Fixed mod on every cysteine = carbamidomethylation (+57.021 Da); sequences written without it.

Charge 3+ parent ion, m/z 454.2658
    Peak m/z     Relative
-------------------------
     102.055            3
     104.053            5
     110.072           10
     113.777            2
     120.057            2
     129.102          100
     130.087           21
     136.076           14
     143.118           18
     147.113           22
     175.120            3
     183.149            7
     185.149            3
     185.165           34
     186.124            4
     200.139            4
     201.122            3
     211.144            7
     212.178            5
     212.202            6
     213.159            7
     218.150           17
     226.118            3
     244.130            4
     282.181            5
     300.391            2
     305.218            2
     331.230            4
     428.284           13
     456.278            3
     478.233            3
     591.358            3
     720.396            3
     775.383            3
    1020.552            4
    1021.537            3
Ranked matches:
1. IVKDGKEYPLAK | 0.99
Formula: C63H105N15O18 | Monoisotopic mass: 1359.7762 Da | Precursor error: -0.5 ppm | Bond coverage: 9 of 11 | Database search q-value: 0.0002 | Protein: Large ribosomal subunit protein bL31B (rpmE2, Q0K929) | Species: Cupriavidus necator
Peak identities: 102.055 Imm-E, 129.102 y1-H2O, 130.087 y1-NH3, 136.076 Imm-Y, 147.113 y1, 183.149 int. PL-CO, 185.165 a2, 186.124 int. GK, 200.139 y2-H2O, 201.122 y2-NH3, 211.144 int. PL, 213.159 b2, 218.150 y2, 244.130 int. KD, 282.181 int. PLA, 331.230 y3, 428.284 y4, 456.278 b4, 478.233 int. GKEY, 591.358 y5, 720.396 y6, 1020.552 y9

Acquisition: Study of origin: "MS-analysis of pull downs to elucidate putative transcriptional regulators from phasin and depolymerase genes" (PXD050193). In terms of species, the sample is from Cupriavidus necator H16. Experimental condition: strain: Re2058/pCB113 (derived from H16); material: promoter pull-down eluate from crude protein extract; medium: mineral salts medium with canola oil and urea; treatment: promoter DNA pull-down. Cleavage enzyme: trypsin. Measurements were performed with Q Exactive HF as the instrument. The software merged each recognised isotope cluster into one peak at charge 1.